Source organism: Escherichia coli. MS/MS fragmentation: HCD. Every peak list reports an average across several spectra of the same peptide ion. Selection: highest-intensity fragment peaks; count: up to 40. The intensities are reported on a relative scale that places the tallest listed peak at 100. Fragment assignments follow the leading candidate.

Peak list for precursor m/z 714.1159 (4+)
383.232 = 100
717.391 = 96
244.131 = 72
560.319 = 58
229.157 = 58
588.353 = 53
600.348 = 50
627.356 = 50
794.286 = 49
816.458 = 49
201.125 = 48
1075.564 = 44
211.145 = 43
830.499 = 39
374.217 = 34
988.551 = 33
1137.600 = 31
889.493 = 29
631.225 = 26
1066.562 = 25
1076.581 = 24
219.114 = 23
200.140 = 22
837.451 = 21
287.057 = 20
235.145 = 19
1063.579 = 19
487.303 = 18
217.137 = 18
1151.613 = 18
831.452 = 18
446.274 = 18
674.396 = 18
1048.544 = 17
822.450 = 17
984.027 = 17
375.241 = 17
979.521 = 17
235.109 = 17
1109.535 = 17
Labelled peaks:
ion	m/z
y6	674.396
y7 +Y	837.451
y9 +TQ	1066.562
y9-H2O	1048.544
y15-H2O++	831.452
b4-NH3++	217.137
ID: HLAKEVDFFSIGTNDLTQYTLAVDR [0.60]